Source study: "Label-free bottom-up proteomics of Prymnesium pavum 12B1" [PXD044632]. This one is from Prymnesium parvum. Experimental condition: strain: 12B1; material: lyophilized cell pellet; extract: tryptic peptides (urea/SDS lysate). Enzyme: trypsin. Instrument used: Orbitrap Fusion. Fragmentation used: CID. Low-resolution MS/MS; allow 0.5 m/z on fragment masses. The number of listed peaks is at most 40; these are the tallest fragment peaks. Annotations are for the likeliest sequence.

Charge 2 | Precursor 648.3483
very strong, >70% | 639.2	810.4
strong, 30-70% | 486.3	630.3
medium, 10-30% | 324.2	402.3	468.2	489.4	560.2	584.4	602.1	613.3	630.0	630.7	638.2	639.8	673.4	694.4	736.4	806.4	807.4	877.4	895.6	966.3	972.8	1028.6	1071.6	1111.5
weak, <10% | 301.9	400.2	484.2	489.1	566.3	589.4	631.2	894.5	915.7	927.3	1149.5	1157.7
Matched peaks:
- 402.3: y4
- 489.4: y5
- 560.2: y6
- 673.4: y7
- 1071.6: y11
- 324.2: b3
- 736.4: b7
- 807.4: b8
- 894.5: b9
- 1149.5: b12
- 639.2: prec-18^2
First choice: SHVEAVLASPGTK
Confidence: 99%
Mods: none | Formula: C56H94N16O19 | Calculated mass: 1294.6881 Da | Cleavages seen: 7 of 12 | Protein match: SecA DEAD-like N-terminal domain-containing protein (AB1Y20_003044, A0AB34J9Q0) | Species: Prymnesium parvum | Stretches of unproven order: S1-H2, E4-V6, P10-T12